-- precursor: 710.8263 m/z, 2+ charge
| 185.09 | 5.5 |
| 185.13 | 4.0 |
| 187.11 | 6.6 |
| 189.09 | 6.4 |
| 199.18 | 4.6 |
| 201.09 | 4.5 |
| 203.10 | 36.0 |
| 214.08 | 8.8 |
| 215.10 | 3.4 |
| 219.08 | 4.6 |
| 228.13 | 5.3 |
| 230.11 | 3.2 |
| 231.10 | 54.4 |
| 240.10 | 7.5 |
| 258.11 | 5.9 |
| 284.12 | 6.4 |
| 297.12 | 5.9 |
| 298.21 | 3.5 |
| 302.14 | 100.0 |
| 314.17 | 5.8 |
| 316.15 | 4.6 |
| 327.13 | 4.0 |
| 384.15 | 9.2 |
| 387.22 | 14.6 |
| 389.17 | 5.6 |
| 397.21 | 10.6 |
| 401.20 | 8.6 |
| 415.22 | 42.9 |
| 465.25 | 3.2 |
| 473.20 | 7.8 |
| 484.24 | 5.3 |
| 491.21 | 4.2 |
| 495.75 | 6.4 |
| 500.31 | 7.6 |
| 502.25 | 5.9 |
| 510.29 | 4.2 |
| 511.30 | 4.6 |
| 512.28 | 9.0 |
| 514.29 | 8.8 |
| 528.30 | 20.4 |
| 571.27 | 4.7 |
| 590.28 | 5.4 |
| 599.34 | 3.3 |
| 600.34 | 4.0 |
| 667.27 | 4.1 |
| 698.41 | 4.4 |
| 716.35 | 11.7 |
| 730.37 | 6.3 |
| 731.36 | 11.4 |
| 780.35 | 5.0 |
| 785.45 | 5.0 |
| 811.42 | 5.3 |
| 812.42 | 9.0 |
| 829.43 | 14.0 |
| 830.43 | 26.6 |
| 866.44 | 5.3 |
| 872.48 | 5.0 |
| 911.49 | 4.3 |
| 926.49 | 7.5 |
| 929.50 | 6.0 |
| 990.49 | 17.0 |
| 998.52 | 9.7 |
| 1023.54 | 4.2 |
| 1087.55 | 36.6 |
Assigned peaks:
y(5) 667.27
y(6) +L 780.35
y(8) +PL 990.49
y(8)(2+) 495.75
y(9) +P 1087.55
y(8)-CH4SO 926.49
y(9)-CH4SO 1023.54
a(2) 219.08
Call: DMSPPLLETM(ox)DR (90%)
Modifications: oxidation on M10; Molecular formula: C58H97N15O22S2; Calculated monoisotopic mass: 1419.6374 Da; Error: +0.5 ppm; Bonds covered: 4 of 11; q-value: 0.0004; Source protein: Acetyl-CoA carboxylase, mitochondrial (HFA1, P32874); Organism: Saccharomyces cerevisiae; Neutral mass: 1419.638 Da

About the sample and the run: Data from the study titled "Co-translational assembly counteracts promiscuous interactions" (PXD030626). Organism(s): Saccharomyces cerevisiae. Experimental condition: material: affinity pull-down eluate. Proteolytic enzyme: trypsin. The experiment used Orbitrap Fusion Lumos as its mass spectrometer. Fragment m/z values are singly charged equivalents where a charge could be assigned, and as recorded otherwise.